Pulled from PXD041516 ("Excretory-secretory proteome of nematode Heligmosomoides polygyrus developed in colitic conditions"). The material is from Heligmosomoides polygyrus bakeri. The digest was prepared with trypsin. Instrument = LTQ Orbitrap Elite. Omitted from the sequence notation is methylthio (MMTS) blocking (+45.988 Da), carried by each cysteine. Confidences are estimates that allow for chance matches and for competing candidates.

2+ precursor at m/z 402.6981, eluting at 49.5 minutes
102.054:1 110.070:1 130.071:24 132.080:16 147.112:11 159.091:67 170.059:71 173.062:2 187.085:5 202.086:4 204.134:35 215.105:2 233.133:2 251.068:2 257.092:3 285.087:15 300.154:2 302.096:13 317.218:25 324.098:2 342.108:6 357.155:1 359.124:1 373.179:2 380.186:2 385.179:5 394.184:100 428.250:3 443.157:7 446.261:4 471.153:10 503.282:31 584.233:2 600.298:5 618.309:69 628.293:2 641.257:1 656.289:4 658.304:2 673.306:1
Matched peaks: 147.11 (y1), 204.13 (y2), 317.22 (y3), 446.26 (y4), 503.28 (y5), 618.31 (y6), 428.25 (y4-H2O), 600.30 (y6-H2O), 394.18 (parent-NH3++), 300.15 (GEL internal), 302.10 (DGE internal), 102.05 (immonium E), 159.09 (immonium W)
Best match: WDGELGK (prob. 99%)
Modified residues: none | Molecular formula: C36H53N9O12 | Monoisotopic mass: 803.3814 Da | Explained intensity: 65% | Bond coverage: 6 of 6 | Source protein: Sushi domain-containing protein (HPBE_LOCUS2544, A0A183F8Q1) | Organism: Heligmosomoides polygyrus | Stretches of unproven order: none